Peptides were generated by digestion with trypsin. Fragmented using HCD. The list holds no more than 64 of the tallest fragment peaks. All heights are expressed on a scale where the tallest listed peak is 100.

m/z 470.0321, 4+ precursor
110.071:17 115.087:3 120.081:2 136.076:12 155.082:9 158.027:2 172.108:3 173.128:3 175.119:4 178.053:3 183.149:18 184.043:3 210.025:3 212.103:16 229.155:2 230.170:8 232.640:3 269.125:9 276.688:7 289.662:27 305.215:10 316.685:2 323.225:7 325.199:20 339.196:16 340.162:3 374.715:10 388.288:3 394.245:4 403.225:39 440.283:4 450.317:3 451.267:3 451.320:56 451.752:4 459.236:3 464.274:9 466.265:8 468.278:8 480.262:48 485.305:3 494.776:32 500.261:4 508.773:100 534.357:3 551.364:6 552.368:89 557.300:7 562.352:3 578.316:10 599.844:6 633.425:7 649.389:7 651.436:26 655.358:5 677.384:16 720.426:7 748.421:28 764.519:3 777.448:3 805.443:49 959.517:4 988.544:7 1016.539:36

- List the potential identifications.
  {"VRAHNVAGPGGPIVTK[TMTpro]": "high"}

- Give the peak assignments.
  - 110.071: imm. H
- 120.081: b2-NH3 2+
- 155.082: internal-GP
- 212.103: internal-GPG
- 232.640: b4 2+
- 269.125: internal-GPGG
- 276.688: y2 2+
- 289.662: b5 2+
- 305.215: intact tag
- 339.196: b6 2+
- 374.715: b7 2+
- 403.225: b8 2+
- 451.320: y1
- 451.752: b9 2+
- 464.274: b4
- 480.262: b10 2+
- 500.261: b11-NH3 2+
- 508.773: b11 2+
- 534.357: y2-H2O
- 552.368: y2
- 557.300: b12 2+
- 578.316: b5
- 633.425: y3-H2O
- 649.389: a6
- 651.436: y3
- 677.384: b6
- 720.426: a7
- 748.421: b7
- 764.519: y4
- 777.448: a8
- 805.443: b8
- 959.517: b10
- 988.544: a11
- 1016.539: b11

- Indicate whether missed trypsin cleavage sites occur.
  The peptide has 1, after R2.

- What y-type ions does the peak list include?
  y1, y2, y3 and y4.

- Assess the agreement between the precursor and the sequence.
  We calculate m/z 470.0315, so the error is +1.4 ppm.